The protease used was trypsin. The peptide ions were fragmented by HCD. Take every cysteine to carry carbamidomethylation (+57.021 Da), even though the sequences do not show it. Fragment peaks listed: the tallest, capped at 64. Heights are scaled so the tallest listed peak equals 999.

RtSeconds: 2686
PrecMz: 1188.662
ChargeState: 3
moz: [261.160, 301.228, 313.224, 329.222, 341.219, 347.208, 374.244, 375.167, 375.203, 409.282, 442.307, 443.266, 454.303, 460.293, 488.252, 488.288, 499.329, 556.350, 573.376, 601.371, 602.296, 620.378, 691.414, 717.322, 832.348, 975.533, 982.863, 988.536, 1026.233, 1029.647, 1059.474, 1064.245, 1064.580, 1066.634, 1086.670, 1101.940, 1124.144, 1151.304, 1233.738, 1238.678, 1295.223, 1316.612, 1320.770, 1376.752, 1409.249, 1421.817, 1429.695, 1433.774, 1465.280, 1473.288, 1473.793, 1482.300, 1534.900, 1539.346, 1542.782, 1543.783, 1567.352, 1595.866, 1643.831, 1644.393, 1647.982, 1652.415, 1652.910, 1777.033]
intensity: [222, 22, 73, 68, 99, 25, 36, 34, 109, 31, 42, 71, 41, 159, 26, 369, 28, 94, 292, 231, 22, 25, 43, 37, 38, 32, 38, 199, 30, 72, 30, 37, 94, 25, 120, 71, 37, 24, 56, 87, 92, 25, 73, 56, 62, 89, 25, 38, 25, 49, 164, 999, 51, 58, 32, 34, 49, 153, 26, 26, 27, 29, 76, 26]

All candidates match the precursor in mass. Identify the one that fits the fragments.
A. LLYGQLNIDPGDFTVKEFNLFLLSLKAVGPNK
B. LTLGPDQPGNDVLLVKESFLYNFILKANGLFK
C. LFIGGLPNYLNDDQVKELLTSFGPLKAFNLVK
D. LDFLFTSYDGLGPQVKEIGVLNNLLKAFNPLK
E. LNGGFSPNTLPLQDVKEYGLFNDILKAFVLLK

Pick C, LFIGGLPNYLNDDQVKELLTSFGPLKAFNLVK.

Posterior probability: 0.99
Ions assigned: 620.378 y5, 691.414 y6, 1029.647 y9, 1086.670 y10, 1233.738 y11, 1320.770 y12, 1421.817 y13, 1534.900 y14, 1647.982 y15, 1777.033 y16, 1066.634 y19++, 1124.144 y20++, 1238.678 y22++, 1295.223 y23++, 1376.752 y24++, 1433.774 y25++, 1482.300 y26++, 1567.352 y28++, 1595.866 y29++, 1064.245 y29+++, 1652.415 y30++, 1101.940 y30+++, 261.160 b2, 374.244 b3, 488.288 b5, 601.371 b6, 975.533 b9, 1473.288 y26-H2O++, 1473.793 y26-NH3++, 460.293 a5, 573.376 a6, 313.224 int(LKA), 341.219 int(IGGL), 347.208 int(KAF), 375.167 int(PNY), 375.203 int(FNL), 488.252 int(LPNY), 602.296 int(PNYLN), 717.322 int(PNYLND), 1064.580 y29+++ isotope, 1652.910 y30++ isotope